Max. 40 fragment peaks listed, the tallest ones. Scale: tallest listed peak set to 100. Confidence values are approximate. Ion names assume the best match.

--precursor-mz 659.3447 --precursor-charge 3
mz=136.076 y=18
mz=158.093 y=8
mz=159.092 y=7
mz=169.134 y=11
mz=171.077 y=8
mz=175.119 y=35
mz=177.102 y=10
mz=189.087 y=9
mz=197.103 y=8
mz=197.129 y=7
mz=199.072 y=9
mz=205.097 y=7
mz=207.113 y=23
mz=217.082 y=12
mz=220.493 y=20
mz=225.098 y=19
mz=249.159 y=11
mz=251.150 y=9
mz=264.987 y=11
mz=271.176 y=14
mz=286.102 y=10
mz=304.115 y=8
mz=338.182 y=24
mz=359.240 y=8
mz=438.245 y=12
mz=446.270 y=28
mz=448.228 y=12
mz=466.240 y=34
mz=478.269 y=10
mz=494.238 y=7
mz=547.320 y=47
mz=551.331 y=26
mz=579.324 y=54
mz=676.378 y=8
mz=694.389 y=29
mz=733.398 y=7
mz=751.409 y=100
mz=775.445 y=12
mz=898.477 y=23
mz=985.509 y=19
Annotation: 175.12 is y1 +R | 359.24 is y3 +AL | 446.27 is y4 +S | 547.32 is y5 +T | 694.39 is y6 +F | 751.41 is y7 +G | 898.48 is y8 +F | 985.51 is y9 +S | 466.24 is b4 | 579.32 is b5 +L | 676.38 is b6 +P | 775.45 is b7 +V | 158.09 is y1-NH3 | 271.18 is y2-NH3 | 733.40 is y7-H2O | 448.23 is b4-H2O | 438.25 is a4 | 551.33 is a5 | 169.13 is int. PV-CO | 171.08 is int. TS-H2O | 177.10 is int. FG-CO | 189.09 is int. TS | 197.10 is int. SH-CO | 197.13 is int. PV | 199.07 is int. SE-H2O | 205.10 is int. FG | 217.08 is int. SE | 225.10 is int. SH | 251.15 is int. HL | 286.10 is int. SES-H2O | 304.12 is int. SES | 338.18 is int. SHL
Ranking:
  IQSHLPVSESFGFTSALR	99%
Modifications: none
Molecular formula: C89H138N24O27
Calculated mass: 1975.0163 Da
Precursor mass error: -2.0 ppm
Bond coverage: 12 of 17
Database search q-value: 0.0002
Source protein: Elongation factor 2 (PF3D7_1451100, Q8IKW5)
Residues: 758-775
Protein's organism: Plasmodium falciparum

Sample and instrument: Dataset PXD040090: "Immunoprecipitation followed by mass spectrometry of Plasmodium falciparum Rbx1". Sample from Plasmodium falciparum 3D7. Sample details: genotype: episomal PfRbx1-myc expression; treatment: Myc-Trap immunoprecipitation; extract: anti-Myc immunoprecipitate eluate. Digested with trypsin. Instrument and fragmentation method: Q Exactive HF, HCD.